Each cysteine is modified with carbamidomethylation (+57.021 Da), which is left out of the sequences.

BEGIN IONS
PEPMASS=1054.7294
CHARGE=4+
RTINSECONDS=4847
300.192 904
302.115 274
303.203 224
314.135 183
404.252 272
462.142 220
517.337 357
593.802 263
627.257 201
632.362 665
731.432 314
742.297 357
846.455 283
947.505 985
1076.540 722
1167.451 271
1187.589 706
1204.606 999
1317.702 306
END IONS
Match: SLVVFCM[Oxidation]ATYGEGDPTDNAQDFYDWLQETDVDLTGVK (high)
Molecular formula: C185H271N43O66S2; Monoisotopic mass: 4214.8613 Da; Share of listed intensity explained: 88%; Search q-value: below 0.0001; Source protein: NADPH--cytochrome P450 reductase (Por, P37040); Location: 131-167; Precursor neutral mass: 4214.888 Da
Annotation: b3 (300.192), int(DW) (302.115), y3 (303.203), int(DPT) (314.135), y4 (404.252), y5 (517.337), y11-H2O(2+) (593.802), y6 (632.362), y7 (731.432), y8 (846.455), y9 (947.505), y10 (1076.540), y11-NH3 (1187.589), y11 (1204.606), y12 (1317.702)

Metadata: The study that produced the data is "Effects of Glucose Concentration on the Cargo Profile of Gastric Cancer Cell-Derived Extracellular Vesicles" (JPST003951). The specimen is from Mus musculus. Recorded for this sample: strain: GAN-KP gastric cancer cells; material: extracellular vesicles from conditioned medium. The proteins had been digested by trypsin. MS used: Q Exactive.